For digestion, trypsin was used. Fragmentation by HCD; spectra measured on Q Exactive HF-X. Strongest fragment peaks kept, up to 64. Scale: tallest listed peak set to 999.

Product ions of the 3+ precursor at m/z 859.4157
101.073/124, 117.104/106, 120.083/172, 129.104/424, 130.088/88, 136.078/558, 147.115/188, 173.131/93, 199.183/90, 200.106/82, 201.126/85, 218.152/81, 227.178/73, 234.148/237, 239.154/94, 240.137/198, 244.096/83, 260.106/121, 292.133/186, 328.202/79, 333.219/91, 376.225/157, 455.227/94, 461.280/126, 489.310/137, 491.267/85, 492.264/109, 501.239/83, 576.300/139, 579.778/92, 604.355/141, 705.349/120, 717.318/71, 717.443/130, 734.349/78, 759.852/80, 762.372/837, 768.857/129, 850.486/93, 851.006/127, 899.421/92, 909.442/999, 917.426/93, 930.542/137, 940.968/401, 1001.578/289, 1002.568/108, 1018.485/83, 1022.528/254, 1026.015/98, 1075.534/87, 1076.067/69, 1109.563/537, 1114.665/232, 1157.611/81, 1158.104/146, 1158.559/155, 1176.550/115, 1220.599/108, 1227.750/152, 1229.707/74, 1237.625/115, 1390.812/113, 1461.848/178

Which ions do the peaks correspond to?
147.12: y1, 234.15: y2, 333.22: y3, 461.28: y4, 576.30: y5, 705.35: y6, 762.37: y7, 909.44: y8, 455.23: y8++, 1022.53: y9, 1109.56: y10, 1237.63: y11, 501.24: b4, 717.32: b6, 917.43: b8, 1018.49: b9, 1176.55: b11, 734.35: b13++, 129.10: y1-H2O, 130.09: y1-NH3, 1220.60: y11-NH3, 240.14: b2-H2O, 899.42: b8-H2O, 1158.56: b11-H2O, 579.78: b11-H2O++, 768.86: b14-H2O++, 173.13: SL-CO internal, 201.13: SL internal, 244.10: DQ internal, 292.13: YQ internal, 101.07: immonium Q, 120.08: immonium F, 136.08: immonium Y

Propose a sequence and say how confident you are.
#1 EKDQTDSLTGTYQSLFGEDQVSK (confidence 99%)

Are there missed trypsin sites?
The sequence shows 1: after K2.